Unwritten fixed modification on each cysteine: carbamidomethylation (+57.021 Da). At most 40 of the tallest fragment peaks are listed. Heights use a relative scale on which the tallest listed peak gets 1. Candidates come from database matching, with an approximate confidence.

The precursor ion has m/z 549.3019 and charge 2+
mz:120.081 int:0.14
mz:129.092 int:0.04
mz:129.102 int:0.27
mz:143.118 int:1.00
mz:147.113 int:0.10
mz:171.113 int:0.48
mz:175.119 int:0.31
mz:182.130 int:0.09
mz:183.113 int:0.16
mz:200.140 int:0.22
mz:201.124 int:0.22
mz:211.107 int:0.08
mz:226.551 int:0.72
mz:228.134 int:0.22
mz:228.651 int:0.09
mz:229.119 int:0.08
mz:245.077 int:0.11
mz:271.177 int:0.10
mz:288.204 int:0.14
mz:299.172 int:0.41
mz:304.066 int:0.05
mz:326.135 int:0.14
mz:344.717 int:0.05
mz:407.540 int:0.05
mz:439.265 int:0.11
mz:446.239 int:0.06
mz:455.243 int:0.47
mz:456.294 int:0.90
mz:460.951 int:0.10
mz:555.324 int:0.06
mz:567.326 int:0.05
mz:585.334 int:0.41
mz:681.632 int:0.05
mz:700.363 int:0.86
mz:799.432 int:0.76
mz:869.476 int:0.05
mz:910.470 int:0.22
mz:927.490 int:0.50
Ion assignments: y1 at 175.119, y2 at 288.204, y4 at 456.294, y5 at 585.334, y6 at 700.363, y7 at 799.432, y8 at 927.490, b2 at 171.113, b3 at 299.172, y4-NH3 at 439.265, y5-H2O at 567.326, y8-NH3 at 910.470, y8-H2O(2+) at 455.243, a2 at 143.118, a3 at 271.177, int(VQ-CO) at 200.140, int(VQ) at 228.134, int(DE) at 245.077
Candidates, best first:
* AVQVDEPALR, confident
Modifications: none; Precursor mass error: +1.4 ppm; Matched intensity: 74%; Backbone bonds with an ion: 7 of 9; Precursor neutral mass: 1096.589 Da

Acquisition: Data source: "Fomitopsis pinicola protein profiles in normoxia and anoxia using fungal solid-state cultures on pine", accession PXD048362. Organism(s): Fomitopsis pinicola. Digestion protease: trypsin. Data were collected on Orbitrap Exploris 480.